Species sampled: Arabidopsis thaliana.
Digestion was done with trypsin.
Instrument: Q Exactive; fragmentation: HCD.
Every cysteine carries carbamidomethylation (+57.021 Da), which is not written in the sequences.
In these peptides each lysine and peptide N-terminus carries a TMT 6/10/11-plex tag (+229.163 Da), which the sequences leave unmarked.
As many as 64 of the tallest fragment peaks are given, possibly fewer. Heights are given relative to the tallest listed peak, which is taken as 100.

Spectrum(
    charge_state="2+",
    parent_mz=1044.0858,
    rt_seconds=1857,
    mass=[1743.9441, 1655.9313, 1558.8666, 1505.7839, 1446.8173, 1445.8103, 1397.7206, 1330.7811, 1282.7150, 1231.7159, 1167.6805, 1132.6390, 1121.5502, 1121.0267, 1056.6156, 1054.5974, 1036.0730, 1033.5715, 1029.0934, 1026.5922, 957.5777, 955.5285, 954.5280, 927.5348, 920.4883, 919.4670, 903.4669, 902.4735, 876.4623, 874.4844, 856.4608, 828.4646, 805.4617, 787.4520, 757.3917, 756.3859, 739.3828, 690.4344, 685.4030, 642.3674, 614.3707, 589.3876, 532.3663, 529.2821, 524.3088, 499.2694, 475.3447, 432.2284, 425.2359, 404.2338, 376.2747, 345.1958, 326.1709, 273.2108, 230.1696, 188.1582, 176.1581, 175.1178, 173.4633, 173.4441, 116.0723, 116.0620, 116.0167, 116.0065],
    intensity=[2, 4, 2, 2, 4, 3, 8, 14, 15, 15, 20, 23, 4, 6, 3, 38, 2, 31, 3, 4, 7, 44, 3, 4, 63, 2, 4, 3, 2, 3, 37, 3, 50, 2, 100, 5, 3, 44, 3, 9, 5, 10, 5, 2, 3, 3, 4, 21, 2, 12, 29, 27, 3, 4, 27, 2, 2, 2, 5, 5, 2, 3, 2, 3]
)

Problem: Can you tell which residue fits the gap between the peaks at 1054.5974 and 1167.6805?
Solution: Difference 113.0831, in line with leucine or isoleucine (L/I) (residue mass 113.0841).

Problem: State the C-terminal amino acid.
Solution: That is lysine (K).

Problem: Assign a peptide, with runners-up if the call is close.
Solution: DSPLDVVVIN[Deamidated]DTGGVK
Certainty: 0.99

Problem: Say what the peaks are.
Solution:
  376.27 y(1) +K
  475.34 y(2) +V
  532.37 y(3) +G
  589.39 y(4) +G
  690.43 y(5) +T
  805.46 y(6) +D
  920.49 y(7) +N[Deamidated]
  1033.57 y(8) +I
  1132.64 y(9) +V
  1231.72 y(10) +V
  1330.78 y(11) +V
  1445.81 y(12) +D
  1655.93 y(14) +PL
  828.46 y(14)++
  345.20 b(1) +D
  432.23 b(2) +S
  529.28 b(3) +P
  642.37 b(4) +L
  757.39 b(5) +D
  856.46 b(6) +V
  955.53 b(7) +V
  1054.60 b(8) +V
  1167.68 b(9) +I
  1282.72 b(10) +N[Deamidated]
  1397.72 b(11) +D
  787.45 y(6)-H2O
  902.47 y(7)-H2O
  903.47 y(7)-NH3
  739.38 b(5)-H2O
  404.23 a(2)
  614.37 a(4)
  927.53 a(7)
  326.17 internal-PLD
  425.24 internal-PLDV
  524.31 internal-PLDVV
  230.17 cleaved tag
  1446.82 y(12) 13C

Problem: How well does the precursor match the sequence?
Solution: Against the calculated m/z of 1044.0854, the error is +0.3 ppm.

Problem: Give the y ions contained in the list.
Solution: y1, y2, y3, y4, y5, y6, y7, y8, y9, y10, y11, y12 and y14.